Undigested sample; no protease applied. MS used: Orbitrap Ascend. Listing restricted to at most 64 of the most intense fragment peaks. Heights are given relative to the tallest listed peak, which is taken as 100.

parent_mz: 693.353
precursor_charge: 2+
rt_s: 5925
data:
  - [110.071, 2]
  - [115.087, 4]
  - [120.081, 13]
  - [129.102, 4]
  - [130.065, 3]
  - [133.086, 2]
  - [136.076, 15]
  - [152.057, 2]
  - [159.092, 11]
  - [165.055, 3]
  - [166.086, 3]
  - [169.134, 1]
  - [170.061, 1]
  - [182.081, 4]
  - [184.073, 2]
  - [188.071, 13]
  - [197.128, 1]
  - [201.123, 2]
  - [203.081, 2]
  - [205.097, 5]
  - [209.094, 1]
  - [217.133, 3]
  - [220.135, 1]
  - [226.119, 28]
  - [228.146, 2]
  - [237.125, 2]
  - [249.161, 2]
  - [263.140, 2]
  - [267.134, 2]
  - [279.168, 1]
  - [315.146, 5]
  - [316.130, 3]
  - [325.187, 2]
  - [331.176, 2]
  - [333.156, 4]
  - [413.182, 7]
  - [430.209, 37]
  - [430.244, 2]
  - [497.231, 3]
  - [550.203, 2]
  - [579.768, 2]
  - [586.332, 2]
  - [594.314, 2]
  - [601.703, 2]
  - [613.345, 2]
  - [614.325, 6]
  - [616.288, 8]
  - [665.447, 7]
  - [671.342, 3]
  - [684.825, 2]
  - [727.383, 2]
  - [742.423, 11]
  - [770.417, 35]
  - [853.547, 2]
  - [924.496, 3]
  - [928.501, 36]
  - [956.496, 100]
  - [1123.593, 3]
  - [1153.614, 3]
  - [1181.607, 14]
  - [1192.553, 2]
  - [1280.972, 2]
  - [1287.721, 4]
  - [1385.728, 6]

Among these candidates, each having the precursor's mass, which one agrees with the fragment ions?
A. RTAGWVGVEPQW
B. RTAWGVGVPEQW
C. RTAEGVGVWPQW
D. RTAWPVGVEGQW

Choice C (RTAEGVGVWPQW). The counts of b and y ions that match are 5 for A, 4 for B, 9 for C and 3 for D.

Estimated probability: 99%
Fragment assignments: 956.50 = b9+, 430.21 = y3+, 928.50 = a9+, 770.42 = b8+, 226.12 = internal-PQ, 1181.61 = b11+, 159.09 = imm. W, 742.42 = a8+, 616.29 = y4+, 413.18 = y3-NH3+, 614.33 = b6+, 205.10 = y1+, 315.15 = y2-H2O+, 333.16 = y2+, 671.34 = b7+, 1153.61 = a11+, 316.13 = y2-NH3+, 586.33 = a6+